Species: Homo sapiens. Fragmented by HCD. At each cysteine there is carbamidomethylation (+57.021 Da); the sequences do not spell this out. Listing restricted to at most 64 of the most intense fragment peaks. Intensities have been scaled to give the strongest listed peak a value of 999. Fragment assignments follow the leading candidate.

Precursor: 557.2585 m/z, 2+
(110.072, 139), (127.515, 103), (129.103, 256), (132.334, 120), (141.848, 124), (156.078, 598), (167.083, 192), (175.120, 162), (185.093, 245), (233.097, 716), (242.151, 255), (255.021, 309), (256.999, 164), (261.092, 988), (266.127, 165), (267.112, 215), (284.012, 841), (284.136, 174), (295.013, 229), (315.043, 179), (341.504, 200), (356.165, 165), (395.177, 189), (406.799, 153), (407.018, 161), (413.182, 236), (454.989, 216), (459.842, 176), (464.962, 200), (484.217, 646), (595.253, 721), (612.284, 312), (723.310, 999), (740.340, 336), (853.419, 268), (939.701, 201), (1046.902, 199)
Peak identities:
y1 156.078
y2 284.136
y3 413.182
y4 484.217
y5 612.284
y6 740.340
y7 853.419
b2 261.092
y2-H2O 266.127
y2-NH3 267.112
y3-H2O 395.177
y5-NH3 595.253
y6-NH3 723.310
b3-H2O 356.165
a2 233.097
int(IQ) 242.151
immonium H 110.072
ID: EMIQQAEQH, 0.99
Precursor mass error: +9.3 ppm
Intensity explained: 62%
Protein match: Coiled-coil domain-containing protein 27 (CCDC27, Q2M243)
Residues: 562-570
Species: Homo sapiens
Neutral mass: 1112.502 Da
Order taken from the database: E1-M2